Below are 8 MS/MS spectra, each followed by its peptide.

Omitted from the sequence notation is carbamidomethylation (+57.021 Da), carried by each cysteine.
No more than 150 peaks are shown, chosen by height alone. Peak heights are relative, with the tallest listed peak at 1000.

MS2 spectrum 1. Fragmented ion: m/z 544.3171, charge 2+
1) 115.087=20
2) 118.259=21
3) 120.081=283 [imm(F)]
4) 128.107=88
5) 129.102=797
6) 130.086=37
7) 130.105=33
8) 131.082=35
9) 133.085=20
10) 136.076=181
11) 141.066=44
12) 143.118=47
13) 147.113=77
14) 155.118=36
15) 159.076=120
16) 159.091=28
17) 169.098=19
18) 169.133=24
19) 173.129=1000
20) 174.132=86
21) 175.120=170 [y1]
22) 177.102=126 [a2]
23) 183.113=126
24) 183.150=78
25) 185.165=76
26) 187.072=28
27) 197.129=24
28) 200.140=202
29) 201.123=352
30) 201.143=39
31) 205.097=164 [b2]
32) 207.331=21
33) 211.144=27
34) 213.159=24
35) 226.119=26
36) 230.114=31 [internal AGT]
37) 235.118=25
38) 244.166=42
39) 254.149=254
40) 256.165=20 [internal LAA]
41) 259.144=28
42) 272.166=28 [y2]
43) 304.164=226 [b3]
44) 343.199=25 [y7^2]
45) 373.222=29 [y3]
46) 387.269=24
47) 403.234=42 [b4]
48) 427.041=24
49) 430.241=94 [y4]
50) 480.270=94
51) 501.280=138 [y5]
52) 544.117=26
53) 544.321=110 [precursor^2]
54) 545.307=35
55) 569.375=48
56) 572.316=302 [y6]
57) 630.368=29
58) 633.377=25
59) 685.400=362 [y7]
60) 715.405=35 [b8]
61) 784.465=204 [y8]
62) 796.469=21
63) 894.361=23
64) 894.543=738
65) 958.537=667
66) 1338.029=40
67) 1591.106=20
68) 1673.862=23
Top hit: GFVVLAAGTPR
Assignment confidence: very high
Cleavages seen: 9 of 10

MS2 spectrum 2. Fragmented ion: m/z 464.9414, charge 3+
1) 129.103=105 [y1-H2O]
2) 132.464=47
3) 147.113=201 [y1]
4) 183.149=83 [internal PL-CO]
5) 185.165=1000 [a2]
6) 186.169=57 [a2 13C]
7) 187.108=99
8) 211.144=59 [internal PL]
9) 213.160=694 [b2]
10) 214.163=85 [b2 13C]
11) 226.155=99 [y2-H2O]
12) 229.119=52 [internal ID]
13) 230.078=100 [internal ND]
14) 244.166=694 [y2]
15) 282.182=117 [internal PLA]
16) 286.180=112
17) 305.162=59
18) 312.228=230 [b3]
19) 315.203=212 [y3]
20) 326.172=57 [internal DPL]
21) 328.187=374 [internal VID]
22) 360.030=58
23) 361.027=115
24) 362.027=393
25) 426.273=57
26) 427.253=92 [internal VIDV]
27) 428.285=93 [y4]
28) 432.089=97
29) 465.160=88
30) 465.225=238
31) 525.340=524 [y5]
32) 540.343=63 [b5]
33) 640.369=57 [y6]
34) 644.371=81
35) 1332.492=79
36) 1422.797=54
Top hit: VIVIDVNDPLAPK
Assignment confidence: very high
Cleavages seen: 9 of 12

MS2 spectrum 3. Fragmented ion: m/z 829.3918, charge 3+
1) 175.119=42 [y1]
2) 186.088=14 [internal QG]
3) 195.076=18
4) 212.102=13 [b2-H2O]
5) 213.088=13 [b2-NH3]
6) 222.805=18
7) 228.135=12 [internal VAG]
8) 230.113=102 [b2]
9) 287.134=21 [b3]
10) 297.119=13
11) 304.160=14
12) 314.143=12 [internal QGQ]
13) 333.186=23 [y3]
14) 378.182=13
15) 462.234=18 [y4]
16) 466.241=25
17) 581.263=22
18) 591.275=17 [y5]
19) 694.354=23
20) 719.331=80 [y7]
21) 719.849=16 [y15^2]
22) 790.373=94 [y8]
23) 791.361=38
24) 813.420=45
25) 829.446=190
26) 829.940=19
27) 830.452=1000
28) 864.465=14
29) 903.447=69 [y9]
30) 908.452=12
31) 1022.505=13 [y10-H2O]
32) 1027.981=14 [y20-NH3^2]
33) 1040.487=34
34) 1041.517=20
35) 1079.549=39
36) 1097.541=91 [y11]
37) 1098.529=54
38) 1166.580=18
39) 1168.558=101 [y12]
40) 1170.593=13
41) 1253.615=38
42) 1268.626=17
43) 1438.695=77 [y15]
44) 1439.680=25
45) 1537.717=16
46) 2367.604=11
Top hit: TQGQQENYVGNVAGHLAGAEEGTR
Assignment confidence: very high
Cleavages seen: 12 of 23

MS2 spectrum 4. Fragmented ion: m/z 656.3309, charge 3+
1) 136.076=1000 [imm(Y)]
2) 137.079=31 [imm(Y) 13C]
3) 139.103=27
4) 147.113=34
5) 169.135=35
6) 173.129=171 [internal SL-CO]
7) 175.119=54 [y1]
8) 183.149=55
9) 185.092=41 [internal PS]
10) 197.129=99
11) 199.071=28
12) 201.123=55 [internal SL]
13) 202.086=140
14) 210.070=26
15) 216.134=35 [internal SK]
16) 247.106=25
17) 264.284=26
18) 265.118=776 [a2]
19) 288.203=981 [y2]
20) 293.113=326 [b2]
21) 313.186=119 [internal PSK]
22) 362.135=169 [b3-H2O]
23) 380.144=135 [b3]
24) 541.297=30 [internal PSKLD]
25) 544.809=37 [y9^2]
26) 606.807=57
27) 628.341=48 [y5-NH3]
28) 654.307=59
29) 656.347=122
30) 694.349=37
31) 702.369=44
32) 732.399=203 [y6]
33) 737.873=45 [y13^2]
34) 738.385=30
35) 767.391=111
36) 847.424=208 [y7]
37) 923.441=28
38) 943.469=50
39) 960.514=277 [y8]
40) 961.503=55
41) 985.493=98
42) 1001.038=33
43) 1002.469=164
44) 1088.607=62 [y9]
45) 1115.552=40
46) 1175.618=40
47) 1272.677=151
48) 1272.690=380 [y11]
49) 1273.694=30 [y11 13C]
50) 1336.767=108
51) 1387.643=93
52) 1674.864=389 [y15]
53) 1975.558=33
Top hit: YESLSDPSKLDSNKDLR
Assignment confidence: very high
Cleavages seen: 10 of 16

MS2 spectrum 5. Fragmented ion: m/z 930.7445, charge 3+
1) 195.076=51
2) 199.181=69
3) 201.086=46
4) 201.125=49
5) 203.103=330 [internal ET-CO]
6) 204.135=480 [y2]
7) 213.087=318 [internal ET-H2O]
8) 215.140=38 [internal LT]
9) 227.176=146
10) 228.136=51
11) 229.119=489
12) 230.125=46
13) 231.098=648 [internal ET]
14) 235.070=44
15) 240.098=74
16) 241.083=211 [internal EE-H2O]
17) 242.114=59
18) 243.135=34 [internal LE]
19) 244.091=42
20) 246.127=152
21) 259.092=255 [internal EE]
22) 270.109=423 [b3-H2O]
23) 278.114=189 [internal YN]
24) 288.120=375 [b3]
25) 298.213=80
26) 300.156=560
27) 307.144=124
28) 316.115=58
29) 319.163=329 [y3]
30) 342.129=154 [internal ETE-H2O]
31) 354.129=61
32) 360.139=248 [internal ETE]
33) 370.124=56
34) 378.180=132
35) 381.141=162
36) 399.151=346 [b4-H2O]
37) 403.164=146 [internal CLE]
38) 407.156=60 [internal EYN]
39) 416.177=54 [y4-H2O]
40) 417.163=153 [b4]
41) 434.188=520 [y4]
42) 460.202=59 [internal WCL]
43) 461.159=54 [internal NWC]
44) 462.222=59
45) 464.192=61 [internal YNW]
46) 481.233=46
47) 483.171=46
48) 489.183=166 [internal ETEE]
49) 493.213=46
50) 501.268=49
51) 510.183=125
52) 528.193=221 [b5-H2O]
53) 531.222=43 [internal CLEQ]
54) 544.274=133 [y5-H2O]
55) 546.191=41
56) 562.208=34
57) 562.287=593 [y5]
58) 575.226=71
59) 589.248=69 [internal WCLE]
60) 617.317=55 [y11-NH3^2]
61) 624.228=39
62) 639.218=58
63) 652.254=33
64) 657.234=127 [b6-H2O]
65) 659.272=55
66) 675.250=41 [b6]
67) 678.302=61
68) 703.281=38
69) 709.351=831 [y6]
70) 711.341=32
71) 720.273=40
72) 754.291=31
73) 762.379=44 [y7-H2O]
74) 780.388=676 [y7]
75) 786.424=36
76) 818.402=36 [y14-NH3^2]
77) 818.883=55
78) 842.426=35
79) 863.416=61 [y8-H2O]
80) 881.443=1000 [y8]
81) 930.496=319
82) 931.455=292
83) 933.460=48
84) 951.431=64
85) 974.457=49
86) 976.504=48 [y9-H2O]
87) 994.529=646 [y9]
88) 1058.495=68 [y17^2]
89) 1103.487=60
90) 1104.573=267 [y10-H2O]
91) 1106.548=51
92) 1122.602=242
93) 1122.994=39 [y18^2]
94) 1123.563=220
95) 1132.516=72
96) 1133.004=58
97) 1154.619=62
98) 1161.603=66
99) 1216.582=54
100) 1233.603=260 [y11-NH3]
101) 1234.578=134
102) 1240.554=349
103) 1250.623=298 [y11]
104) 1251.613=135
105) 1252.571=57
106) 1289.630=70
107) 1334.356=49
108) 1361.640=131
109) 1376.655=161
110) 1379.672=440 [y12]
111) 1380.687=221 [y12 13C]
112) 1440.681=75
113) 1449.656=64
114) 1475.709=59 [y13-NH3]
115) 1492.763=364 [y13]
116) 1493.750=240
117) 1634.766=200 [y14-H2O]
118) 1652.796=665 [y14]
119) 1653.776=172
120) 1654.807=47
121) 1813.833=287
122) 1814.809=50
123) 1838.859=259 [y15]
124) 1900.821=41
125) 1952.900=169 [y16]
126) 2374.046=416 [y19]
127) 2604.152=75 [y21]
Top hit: GETEEEYNWCLEQQLTAFKDDGK
Assignment confidence: very high
Cleavages seen: 19 of 22

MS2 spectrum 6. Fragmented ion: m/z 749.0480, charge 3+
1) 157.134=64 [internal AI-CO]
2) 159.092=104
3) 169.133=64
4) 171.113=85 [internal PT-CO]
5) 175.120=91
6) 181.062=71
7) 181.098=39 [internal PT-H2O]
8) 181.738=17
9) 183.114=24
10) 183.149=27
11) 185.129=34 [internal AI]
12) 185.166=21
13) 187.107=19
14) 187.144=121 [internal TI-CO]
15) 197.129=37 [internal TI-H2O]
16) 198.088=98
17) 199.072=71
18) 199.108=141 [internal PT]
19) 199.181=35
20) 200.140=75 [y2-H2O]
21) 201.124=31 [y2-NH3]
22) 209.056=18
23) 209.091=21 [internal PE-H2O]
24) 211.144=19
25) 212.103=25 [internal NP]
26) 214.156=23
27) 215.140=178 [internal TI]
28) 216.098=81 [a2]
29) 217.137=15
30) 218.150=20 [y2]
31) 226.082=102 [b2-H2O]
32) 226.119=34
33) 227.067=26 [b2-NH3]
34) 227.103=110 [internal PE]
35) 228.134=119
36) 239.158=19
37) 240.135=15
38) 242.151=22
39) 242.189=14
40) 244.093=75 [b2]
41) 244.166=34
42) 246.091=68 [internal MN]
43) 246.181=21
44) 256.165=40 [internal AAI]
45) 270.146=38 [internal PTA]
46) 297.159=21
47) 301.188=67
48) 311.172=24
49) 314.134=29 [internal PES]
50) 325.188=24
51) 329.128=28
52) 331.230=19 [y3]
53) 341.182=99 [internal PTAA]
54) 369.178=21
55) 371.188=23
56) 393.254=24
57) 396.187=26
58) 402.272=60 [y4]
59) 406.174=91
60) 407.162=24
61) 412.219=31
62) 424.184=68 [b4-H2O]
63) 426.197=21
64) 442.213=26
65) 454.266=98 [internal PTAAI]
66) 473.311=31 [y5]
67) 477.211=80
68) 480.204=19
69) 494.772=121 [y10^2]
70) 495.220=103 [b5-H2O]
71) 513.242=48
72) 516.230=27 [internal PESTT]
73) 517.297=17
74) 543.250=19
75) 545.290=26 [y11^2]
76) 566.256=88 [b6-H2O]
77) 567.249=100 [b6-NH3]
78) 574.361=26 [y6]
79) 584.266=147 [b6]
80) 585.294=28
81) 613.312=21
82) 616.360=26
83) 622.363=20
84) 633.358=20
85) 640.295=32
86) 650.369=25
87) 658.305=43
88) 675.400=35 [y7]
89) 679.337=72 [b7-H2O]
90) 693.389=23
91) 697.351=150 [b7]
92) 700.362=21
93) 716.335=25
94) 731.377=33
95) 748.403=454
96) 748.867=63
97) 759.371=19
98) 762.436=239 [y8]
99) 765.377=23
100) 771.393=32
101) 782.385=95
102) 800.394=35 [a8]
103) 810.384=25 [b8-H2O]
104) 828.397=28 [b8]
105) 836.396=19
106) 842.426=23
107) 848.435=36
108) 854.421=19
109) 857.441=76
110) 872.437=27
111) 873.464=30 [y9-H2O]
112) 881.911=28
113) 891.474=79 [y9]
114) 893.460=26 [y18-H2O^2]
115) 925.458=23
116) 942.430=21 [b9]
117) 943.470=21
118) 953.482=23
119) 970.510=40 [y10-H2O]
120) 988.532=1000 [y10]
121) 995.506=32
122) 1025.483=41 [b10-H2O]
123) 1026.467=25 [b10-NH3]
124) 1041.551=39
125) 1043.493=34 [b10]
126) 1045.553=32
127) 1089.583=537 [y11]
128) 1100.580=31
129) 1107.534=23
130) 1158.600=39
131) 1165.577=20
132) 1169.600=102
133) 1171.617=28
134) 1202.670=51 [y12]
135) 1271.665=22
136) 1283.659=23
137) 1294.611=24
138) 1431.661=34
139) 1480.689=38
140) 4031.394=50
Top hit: ENPTAAIMNTITPESTTAALAK
Assignment confidence: very high
Cleavages seen: 16 of 21

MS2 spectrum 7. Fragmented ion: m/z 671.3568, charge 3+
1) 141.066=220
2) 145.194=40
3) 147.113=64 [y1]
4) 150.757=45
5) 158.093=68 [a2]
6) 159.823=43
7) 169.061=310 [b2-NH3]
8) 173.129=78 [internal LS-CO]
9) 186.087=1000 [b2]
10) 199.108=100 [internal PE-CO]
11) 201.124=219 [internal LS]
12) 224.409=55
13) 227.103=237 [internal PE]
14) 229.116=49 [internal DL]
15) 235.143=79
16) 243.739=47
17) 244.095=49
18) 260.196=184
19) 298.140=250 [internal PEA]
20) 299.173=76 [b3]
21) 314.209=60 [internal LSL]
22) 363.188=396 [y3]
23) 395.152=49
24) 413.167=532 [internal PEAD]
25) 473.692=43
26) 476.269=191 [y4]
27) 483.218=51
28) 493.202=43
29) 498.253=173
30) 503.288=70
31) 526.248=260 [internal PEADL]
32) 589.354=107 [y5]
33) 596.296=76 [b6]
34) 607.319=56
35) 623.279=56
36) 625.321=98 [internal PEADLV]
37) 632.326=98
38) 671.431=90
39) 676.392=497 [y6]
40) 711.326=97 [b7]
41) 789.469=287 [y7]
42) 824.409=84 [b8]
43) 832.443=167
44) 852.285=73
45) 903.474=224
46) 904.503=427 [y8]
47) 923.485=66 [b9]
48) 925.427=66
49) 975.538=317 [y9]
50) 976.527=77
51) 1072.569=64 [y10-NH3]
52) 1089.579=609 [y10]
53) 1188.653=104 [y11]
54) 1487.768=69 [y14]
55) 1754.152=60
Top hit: ANIPEADLVNADLSLLSEK
Assignment confidence: very high
Cleavages seen: 15 of 18

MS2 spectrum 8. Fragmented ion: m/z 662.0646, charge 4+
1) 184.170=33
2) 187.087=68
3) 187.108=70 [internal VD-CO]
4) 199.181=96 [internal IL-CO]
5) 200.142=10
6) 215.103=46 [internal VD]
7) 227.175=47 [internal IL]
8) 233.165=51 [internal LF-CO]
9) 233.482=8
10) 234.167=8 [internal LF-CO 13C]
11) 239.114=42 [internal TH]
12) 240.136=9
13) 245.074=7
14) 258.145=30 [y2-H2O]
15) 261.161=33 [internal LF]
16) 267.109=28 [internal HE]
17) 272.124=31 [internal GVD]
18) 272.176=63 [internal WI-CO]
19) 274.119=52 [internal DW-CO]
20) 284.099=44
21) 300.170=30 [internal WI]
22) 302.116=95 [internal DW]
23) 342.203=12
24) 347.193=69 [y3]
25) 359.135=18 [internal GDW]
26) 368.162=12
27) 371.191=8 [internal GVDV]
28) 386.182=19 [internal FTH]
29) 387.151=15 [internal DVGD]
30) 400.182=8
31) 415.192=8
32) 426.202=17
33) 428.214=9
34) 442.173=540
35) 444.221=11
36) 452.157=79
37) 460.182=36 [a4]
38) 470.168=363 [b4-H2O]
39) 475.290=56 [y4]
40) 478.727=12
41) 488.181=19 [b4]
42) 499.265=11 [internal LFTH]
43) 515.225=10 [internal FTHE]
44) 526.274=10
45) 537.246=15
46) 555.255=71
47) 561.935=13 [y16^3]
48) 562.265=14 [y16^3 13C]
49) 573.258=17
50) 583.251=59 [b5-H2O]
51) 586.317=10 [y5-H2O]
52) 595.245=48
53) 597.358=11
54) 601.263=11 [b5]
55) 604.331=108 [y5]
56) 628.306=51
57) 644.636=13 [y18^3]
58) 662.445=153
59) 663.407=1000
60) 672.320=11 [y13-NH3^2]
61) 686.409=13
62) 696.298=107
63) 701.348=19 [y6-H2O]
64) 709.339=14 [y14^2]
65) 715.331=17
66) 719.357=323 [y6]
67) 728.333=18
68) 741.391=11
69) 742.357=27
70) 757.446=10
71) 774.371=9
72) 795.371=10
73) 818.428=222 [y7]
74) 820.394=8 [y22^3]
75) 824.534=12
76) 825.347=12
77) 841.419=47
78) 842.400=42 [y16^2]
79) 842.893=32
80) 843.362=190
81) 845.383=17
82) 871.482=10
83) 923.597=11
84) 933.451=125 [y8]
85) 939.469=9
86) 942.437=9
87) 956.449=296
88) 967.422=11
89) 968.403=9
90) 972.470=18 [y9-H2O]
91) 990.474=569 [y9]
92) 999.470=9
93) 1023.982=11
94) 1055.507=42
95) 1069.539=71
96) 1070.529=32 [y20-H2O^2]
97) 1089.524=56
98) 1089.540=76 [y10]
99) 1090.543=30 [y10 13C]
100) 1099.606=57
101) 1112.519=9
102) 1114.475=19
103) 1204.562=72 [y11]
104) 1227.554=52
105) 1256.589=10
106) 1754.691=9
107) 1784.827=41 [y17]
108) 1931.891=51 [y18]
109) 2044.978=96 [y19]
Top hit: EGDWILFTHEGGVDVGDVDEKAEK
Assignment confidence: very high
Cleavages seen: 16 of 23

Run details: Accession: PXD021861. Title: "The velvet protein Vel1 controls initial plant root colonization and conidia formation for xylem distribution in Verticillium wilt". Sample source (organism): Verticillium dahliae JR2. Digestion protease: trypsin. Instrument: Q Exactive HF. Fragments with a clear isotope pattern were recalculated as singly charged ions.